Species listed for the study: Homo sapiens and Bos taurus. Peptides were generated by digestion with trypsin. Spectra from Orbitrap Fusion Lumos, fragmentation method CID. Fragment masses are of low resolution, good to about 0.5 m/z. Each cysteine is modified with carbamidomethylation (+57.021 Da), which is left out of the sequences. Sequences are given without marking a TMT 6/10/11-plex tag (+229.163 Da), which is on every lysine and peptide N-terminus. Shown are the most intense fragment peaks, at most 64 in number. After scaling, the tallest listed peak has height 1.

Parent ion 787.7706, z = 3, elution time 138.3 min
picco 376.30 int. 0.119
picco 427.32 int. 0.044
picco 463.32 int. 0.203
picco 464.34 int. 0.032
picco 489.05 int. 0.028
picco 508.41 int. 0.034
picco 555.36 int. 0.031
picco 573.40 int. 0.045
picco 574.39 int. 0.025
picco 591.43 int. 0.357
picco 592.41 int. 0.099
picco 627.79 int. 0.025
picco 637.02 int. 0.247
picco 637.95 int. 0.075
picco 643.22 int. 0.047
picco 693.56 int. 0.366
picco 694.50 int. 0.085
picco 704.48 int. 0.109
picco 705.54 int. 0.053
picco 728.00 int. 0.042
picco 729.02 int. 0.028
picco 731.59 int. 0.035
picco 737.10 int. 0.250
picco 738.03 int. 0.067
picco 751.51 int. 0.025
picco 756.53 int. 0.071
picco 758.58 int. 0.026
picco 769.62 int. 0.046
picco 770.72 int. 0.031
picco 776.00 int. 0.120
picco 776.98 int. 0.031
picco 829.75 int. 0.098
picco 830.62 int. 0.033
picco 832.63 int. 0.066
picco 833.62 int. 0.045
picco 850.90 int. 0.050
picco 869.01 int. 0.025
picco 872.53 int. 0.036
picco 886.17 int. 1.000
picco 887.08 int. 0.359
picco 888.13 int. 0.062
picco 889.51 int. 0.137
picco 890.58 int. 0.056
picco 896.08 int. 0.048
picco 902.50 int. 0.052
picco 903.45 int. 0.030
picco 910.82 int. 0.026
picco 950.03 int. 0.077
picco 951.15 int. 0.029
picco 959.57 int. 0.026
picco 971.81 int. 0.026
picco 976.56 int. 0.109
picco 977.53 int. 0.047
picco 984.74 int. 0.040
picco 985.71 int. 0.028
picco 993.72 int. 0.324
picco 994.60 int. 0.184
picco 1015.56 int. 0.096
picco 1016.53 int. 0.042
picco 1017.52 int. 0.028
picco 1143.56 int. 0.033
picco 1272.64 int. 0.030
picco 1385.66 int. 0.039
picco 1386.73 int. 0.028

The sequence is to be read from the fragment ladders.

A neutral mass of 2360.290 Da follows from the precursor at m/z 787.7706 with charge 3+.

y series read C-terminus first; origin at water plus a proton (19.018):
y1 376.30: +357.28 = K(+229.16)
y2 463.32: +87.02 = S
y3 591.43: +128.11 = Q
y4 704.48: +113.05 = L/I
y5 832.63: +128.15 = Q
y6 889.51: +56.88 = G
y7 976.56: +87.05 = S
MH+ - last y ion: 1384.74 = unidentified residues

Reading the b ions from the N-terminus, with a proton (1.007) as the start:
b? 902.50: +901.49 = unidentified residues
b? 1015.56: +113.06 = L/I
b? 1143.56: +128.00 = Q
b? 1272.64: +129.08 = E
b? 1385.66: +113.02 = L/I

From these steps alone: {901.49}LQELSGQLQSK. Each L may be isoleucine.

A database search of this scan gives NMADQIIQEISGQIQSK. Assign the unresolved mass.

[TMT6plex]-NMADQI weighs 901.453, for the gap of 901.49.
Its calculated mass is 2360.278 Da, and the precursor gives 2360.290.

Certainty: strong
Annotation: 376.30: y1, 463.32: y2, 464.34: y2 isotope, 573.40: y3-H2O, 591.43: y3, 592.41: y3 isotope, 637.02: b9++, 693.56: b10++, 704.48: y4, 705.54: y4 isotope, 737.10: b11++, 829.75: b13++, 832.63: y5, 833.62: y5 isotope, 872.53: y6-NH3, 886.17: b14++, 889.51: y6, 890.58: y6 isotope, 902.50: b6, 903.45: b6 isotope, 950.03: b15++, 959.57: y7-NH3, 976.56: y7, 977.53: y7 isotope, 993.72: b16++, 1015.56: b7, 1016.53: b7 isotope, 1143.56: b8, 1272.64: b9, 1385.66: b10, 1386.73: b10 isotope